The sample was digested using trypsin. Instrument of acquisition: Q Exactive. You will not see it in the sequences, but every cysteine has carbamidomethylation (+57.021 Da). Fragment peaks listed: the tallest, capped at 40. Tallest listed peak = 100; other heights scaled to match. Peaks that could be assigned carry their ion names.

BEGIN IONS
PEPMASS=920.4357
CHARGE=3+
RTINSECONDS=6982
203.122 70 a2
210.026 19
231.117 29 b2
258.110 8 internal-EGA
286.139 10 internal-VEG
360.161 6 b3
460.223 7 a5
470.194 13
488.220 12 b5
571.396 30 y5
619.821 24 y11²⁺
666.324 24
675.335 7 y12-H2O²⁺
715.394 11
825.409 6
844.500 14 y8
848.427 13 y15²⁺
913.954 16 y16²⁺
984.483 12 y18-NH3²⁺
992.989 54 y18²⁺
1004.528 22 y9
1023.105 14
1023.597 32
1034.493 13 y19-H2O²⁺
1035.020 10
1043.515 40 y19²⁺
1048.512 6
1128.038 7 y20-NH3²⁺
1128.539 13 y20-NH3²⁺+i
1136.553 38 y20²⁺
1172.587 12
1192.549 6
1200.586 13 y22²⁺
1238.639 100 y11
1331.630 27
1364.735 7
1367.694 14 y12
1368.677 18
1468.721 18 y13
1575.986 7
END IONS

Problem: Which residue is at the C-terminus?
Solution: R = arginine.

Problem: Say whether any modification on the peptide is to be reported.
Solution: None.

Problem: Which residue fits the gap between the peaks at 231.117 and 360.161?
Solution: The gap amounts to 129.044; the matching residue is glutamate (E) at residue mass 129.043.

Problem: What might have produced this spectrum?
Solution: MVEGAWTGTMNLTEPHCGTDLGLLR
Probability: 0.99

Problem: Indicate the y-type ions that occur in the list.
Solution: y5, y8, y9, y11, y12, y13, y15, y16, y18, y19, y20 and y22.

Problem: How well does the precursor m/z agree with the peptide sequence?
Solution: The computed m/z is 920.4365; the error is therefore -0.9 ppm.

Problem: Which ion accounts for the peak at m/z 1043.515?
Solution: The ion y19²⁺ gives the peak at m/z 1043.515; it corresponds to the last 19 residues (TGTMNLTEPHCGTDLGLLR), charge 2+.

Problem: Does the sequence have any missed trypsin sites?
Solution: None.